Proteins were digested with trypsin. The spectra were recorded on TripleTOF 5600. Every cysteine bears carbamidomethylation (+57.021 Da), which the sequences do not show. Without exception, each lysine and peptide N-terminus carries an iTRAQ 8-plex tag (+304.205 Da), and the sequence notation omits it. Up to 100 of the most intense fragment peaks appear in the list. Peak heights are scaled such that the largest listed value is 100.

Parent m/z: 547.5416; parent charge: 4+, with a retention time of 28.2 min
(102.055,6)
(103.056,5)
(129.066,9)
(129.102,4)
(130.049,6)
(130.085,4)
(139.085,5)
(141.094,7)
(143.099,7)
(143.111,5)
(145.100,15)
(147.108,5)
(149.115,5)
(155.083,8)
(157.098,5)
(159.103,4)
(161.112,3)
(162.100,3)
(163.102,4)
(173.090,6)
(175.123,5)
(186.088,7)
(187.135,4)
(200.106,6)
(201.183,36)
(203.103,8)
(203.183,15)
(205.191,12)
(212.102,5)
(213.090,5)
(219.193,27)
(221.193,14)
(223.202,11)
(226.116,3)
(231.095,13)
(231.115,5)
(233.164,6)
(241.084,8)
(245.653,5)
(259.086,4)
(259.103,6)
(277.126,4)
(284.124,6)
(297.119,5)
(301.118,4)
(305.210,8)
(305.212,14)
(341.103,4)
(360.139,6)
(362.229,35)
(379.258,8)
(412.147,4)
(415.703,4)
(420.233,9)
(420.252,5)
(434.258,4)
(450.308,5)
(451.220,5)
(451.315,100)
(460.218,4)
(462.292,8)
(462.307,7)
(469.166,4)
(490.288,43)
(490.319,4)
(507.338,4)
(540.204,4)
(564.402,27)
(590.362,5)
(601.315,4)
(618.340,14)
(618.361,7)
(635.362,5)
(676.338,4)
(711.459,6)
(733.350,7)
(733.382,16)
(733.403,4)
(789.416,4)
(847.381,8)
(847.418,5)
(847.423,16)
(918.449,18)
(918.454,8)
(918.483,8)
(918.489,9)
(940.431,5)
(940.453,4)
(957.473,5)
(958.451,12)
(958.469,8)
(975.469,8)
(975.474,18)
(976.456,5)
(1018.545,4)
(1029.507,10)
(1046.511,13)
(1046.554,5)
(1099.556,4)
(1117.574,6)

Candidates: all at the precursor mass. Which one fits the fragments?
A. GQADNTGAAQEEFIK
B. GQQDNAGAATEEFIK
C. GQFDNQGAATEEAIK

B, GQQDNAGAATEEFIK.

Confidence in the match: almost certain
Matched peaks: y1 at 451.315; b2 at 490.288; b1 at 362.229; y2 at 564.402; b7 at 975.474; b4 at 733.382; b5 at 847.423; cleaved tag at 305.212; b8 at 1046.511; b7-17 at 958.451; b8-17 at 1029.507; b6 at 918.454; a2 at 462.292; b3 at 618.361; y3 at 711.459; internal-TEE at 360.139; b9 at 1117.574; Imm-E at 102.055; a3 at 590.362; b7-18 at 957.473; y9^2 at 635.362; b9-18 at 1099.556; b3-17 at 601.315